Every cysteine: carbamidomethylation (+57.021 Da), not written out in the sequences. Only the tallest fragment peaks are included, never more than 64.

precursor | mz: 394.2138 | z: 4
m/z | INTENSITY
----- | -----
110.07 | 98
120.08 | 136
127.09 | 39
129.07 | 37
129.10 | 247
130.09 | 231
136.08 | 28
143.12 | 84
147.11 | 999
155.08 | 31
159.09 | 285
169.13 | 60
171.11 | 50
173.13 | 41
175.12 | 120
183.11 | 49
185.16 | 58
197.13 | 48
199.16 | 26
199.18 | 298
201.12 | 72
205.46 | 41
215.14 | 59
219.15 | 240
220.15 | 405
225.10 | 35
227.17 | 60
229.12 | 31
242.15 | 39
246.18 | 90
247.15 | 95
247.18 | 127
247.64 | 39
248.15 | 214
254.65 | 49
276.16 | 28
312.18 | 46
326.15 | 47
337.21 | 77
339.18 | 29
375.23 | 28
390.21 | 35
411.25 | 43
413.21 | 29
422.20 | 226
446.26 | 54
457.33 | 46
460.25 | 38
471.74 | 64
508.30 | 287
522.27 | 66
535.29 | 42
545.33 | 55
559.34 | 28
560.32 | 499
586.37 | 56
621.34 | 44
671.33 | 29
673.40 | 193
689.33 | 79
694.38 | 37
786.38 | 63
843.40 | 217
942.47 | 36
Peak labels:
175.12 → y1
312.18 → y2
411.25 → y3
508.30 → y4
254.65 → y4++
694.38 → y5
326.15 → b3
522.27 → b5
621.34 → b6
390.21 → b8++
339.18 → y5-NH3++
110.07 → imm(H)
159.09 → imm(W)
Peptide call: TSHPVVASTWPVHR [0.99]
Mass error: +6.3 ppm | Neutral mass: 1572.826 Da | Residues whose order the peaks leave open: T1-H3, P4-V5, A7-S8

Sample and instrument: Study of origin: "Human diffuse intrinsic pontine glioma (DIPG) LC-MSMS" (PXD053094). The origin of the sample is Homo sapiens. Sample details: material: anti-Flag immunoprecipitate from whole-cell lysate; extract: Flag affinity pull-down, SDS-PAGE gel bands. Digestion of the proteins employed trypsin. Run on Q Exactive HF, fragmented with HCD.